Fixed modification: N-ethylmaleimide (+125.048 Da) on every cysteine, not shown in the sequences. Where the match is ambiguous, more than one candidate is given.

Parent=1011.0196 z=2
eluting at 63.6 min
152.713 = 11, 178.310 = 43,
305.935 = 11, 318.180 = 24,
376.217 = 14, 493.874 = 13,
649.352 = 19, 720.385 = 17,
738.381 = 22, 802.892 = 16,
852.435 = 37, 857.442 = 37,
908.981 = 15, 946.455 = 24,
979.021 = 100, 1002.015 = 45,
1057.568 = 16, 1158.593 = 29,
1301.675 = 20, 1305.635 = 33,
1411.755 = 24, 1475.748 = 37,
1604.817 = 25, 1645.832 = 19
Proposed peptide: FGIVEGLM[Oxidation]TTVHATTATQK - 0.99
Precursor mass error: -2.6 ppm
Cleavages seen: 11 of 18
Precursor neutral mass: 2020.025 Da
Residues the ladder does not order: F1-G2, G6-L7, T10-V11, T14-A16, T17-K19
Peak assignments: 376.217 is y3 +TQK | 649.352 is y6 +TTA | 720.385 is y7 +A | 857.442 is y8 +H | 1057.568 is y10 +TV | 1158.593 is y11 +T | 1305.635 is y12 +M[Oxidation] | 1475.748 is y14 +GL | 738.381 is y14++ | 1604.817 is y15 +E | 802.892 is y15++ | 852.435 is y16++ +V | 908.981 is y17++ +I | 318.180 is b3 +FGI | 1301.675 is b12 | 1645.832 is b16 | 1411.755 is y14-CH4SO | 946.455 is b9-H2O | 979.021 is p-CH4SO++ | 1002.015 is p-H2O++

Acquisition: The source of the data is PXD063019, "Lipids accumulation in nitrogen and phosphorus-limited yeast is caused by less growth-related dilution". Species in the dataset: Yarrowia lipolytica and Rhodotorula toruloides. Experimental condition: strain: IFO0880; material: cells; method: label-free data-dependent acquisition, Orbitrap Fusion Lumos. The protease used was trypsin. Tandem mass spectra were obtained by HCD.